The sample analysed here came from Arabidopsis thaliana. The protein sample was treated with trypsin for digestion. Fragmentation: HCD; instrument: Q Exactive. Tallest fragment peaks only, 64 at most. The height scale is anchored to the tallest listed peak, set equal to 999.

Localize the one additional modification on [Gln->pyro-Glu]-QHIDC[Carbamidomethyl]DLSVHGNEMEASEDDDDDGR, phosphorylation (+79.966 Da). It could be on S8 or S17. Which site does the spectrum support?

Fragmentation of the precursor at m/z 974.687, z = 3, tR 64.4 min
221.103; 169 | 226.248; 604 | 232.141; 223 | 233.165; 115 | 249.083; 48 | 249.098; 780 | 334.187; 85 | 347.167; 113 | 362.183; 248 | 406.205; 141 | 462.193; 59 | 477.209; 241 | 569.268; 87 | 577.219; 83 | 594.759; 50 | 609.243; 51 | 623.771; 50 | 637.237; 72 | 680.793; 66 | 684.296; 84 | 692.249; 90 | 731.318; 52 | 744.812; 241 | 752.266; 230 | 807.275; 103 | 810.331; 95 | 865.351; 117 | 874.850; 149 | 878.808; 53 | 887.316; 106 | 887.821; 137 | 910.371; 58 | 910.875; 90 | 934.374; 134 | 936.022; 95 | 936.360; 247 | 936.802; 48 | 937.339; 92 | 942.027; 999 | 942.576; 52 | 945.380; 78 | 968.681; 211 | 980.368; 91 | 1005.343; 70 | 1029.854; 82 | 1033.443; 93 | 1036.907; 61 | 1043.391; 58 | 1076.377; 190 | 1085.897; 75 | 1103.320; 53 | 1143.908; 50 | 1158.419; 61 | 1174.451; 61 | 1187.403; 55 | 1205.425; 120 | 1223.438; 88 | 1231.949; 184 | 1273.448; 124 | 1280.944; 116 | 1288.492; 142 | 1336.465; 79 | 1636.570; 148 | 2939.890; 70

b13++ at 744.812, b14++ at 810.331 and b15++ at 874.850 can be matched with the modification on S17, but not with it on S8. Site: S17. Peptide: [Gln->pyro-Glu]-QHIDC[Carbamidomethyl]DLSVHGNEMEAS[Phospho]EDDDDDGR.

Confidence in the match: high, 99%
Fragment ions: 232.14: y2, 347.17: y3, 462.19: y4, 577.22: y5, 692.25: y6, 807.28: y7, 1103.32: y9, 1085.90: y19++, 1280.94: y22++, 249.10: b2, 362.18: b3, 477.21: b4, 637.24: b5, 752.27: b6, 865.35: b7, 594.76: b10++, 744.81: b13++, 810.33: b14++, 874.85: b15++, 910.37: b16++, 1005.34: y9-H3PO4, 1076.38: y10-H3PO4, 1205.43: y11-H3PO4, 1336.47: y12-H3PO4, 1636.57: y15-H3PO4, 887.32: y16-H3PO4++, 980.37: y18-H3PO4++, 1036.91: y19-H3PO4++, 1231.95: y22-H3PO4++, 1288.49: y23-H3PO4++, 934.37: b8-H2O, 1033.44: b9-H2O, 221.10: a2, 334.19: a3, 609.24: a5, 942.03: prec-H3PO4+++, 968.68: prec-H2O+++, 887.82: y16-H3PO4++ isotope, 910.88: b16++ isotope